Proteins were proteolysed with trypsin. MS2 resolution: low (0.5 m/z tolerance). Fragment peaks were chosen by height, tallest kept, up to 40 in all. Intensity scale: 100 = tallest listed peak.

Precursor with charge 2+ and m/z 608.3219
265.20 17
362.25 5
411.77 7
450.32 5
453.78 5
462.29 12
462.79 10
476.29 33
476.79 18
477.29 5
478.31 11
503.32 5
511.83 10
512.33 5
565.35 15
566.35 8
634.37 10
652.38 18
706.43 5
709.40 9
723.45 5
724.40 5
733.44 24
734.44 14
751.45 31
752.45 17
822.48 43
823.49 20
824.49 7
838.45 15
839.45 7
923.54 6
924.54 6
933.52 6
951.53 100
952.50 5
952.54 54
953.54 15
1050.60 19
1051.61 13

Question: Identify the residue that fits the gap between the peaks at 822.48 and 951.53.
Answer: The gap equals 129.05 and corresponds to glutamate (E), which has a residue mass of 129.04.

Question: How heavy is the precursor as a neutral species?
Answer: 1214.629 Da, calculated as (m/z − 1.00728) × 2.

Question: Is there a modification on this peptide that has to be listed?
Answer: No, none.

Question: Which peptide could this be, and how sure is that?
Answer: INLHSSVAEVF
How sure: confident, 99%

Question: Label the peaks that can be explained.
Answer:
y2 265.20
b4 478.31
b5 565.35
b6 652.38
b7 751.45
b8 822.48
b8^2 411.77
b9 951.53
b9^2 476.29
b10 1050.60
b6-H2O 634.37
b7-H2O 733.44
b9-H2O 933.52
a4 450.32
a7 723.45
a9 923.54
b7 M+1 752.45
b8 M+1 823.49
b9 M+1 952.50
b10 M+1 1051.61

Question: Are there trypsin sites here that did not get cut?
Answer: Missed sites: 0.

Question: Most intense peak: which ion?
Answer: It is b9 at m/z 951.53: the first 9 residues (INLHSSVAE), charge 1+.